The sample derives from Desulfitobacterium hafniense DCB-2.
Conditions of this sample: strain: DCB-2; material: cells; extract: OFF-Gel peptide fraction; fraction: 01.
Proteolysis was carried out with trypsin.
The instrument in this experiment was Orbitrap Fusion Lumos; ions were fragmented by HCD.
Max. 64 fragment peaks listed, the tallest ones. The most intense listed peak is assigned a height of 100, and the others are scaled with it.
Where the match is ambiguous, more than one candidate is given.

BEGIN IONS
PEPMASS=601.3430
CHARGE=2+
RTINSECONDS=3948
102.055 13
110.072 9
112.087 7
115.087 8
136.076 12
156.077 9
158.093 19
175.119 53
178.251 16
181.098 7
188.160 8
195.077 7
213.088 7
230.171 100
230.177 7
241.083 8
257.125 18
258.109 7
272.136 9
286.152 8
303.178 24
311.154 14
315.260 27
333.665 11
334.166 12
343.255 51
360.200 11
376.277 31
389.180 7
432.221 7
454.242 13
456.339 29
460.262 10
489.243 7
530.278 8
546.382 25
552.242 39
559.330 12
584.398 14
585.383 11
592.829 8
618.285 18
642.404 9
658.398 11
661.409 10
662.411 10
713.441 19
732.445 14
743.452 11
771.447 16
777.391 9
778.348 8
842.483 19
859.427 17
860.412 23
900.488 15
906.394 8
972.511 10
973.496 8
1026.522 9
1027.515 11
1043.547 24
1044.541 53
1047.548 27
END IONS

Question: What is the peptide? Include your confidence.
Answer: [TMT6plex]-LLQEEANR
Probability: 0.99

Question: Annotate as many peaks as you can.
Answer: 102.06 is immonium E | 112.09 is immonium R-NH3 | 158.09 is y1-NH3 | 175.12 is y1 | 230.17 is cleaved tag | 272.14 is y2-NH3 | 315.26 is a1 | 343.26 is b1 | 360.20 is y3 | 456.34 is b2 | 489.24 is y4 | 584.40 is b3 | 592.83 is precursor-NH3^2+ | 618.29 is y5 | 713.44 is b4 | 842.48 is b5 | 859.43 is y7

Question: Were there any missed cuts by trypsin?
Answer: Zero.

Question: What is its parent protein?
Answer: 1-(5-phosphoribosyl)-5-[(5-phosphoribosylamino)methylideneamino] imidazole-4-carboxamide isomerase (hisA, B8FP23), residues 209 to 216.

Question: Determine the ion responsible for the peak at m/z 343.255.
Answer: At m/z 343.255: b1, corresponding to the first residue (L), charge 1+.

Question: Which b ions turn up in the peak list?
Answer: b1, b2, b3, b4 and b5.